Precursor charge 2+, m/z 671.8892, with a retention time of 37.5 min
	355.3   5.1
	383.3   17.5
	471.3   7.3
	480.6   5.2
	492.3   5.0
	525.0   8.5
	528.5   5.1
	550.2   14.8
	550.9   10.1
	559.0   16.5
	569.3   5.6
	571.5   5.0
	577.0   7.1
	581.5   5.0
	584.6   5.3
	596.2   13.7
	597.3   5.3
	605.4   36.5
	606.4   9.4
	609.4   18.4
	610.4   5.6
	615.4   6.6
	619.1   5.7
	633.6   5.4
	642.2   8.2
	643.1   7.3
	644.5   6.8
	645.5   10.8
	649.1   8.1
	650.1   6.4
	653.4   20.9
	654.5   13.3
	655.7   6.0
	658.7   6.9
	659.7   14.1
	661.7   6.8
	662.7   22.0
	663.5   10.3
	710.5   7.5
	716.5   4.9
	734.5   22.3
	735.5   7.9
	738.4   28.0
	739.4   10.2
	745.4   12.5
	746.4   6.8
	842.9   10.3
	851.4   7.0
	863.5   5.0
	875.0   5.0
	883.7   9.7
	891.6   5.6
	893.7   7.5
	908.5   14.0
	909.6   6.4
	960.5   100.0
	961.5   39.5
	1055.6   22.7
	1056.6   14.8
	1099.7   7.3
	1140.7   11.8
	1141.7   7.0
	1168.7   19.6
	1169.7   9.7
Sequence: ILRPEELGFLR
Confidence in the match: good
PTMs: none
Calculated mass: 1341.7769 Da
Intensity explained: 59%
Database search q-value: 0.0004
Source protein: ATP-dependent RNA helicase DDX18 (DDX18, Q9NVP1)
Position in protein: 529-539
Species: Homo sapiens
Peptide ends: one end was not made by the enzyme
Stretches of unproven order: none
Peak identities:
y8 960.5
y8 iso1 961.5
y5 605.4
b6 738.4
b9 1055.6
y6 734.5
b10 1168.7
b5 609.4
b3 383.3
y9++ 559.0
b9 iso1 1056.6
b8 908.5
a10 1140.7
b6 iso1 739.4
b10 iso1 1169.7
y5 iso1 606.4
y6 iso1 735.5
a6 710.5
b7 851.4
y10++ 615.4
b8 iso1 909.6
b5 iso1 610.4
b8-NH3 891.6
a3 355.3
y7 863.5
a5 581.5
y4 492.3
y6-H2O 716.5

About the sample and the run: This sample is of Homo sapiens origin. Experimental condition: strain: HEK293T; material: cells; treatment: bait: MALAT1-targeting guide RNA; method: CARPID proximity labelling, LC-MS/MS. The sample was digested using trypsin. Fragments were measured at unit resolution, so match them within 0.5 m/z.